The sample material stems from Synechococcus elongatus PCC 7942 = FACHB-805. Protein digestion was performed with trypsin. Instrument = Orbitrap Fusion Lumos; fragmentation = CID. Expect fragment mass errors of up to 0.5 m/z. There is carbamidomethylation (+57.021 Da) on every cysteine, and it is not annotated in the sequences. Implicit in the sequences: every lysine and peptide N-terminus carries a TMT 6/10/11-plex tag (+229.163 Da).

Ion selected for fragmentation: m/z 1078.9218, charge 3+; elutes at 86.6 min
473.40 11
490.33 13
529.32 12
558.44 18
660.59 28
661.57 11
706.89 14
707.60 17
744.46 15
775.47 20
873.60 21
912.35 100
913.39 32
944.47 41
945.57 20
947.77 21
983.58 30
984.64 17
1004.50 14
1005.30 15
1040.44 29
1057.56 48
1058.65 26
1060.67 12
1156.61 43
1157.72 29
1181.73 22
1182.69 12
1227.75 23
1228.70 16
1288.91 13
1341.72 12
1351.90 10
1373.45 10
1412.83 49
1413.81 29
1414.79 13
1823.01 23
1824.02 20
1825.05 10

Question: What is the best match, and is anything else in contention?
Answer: SVAAWEAIVANAPEGSTGLVVAHDAVNK
Match probability: 99%

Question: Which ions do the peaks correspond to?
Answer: [(912.35, "y16^2 or y6"), (1412.83, "b12"), (1057.56, "b8"), (1156.61, "b9"), (944.47, "b7"), (983.58, "y7"), (1157.72, "b9 iso1"), (1040.44, "y19^2"), (1413.81, "b12 iso1"), (660.59, "y4"), (1058.65, "b8 iso1"), (1227.75, "b10"), (1823.01, "y16"), (1181.73, "y9"), (947.77, "y17^2"), (873.60, "b6"), (775.47, "y5"), (945.57, "b7 iso1"), (1824.02, "y16 iso1"), (558.44, "b4"), (984.64, "y7 iso1"), (1228.70, "b10 iso1"), (744.46, "b5"), (706.89, "b12^2"), (1004.50, "y18^2"), (490.33, "y2"), (1182.69, "y9 iso1"), (529.32, "b8^2"), (1341.72, "b11"), (661.57, "y4 iso1"), (1351.90, "y11"), (1373.45, "b26^2")]

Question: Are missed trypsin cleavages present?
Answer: Missed sites: 0.

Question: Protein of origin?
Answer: Phosphoglycerate mutase (Synpcc7942_0485, Q31R02), residues 357 to 384; it is shared, with other genes numbering 1.

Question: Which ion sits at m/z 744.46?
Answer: Ion: b5. m/z: 744.46. Corresponds to the first 5 residues (SVAAW), charge 1+.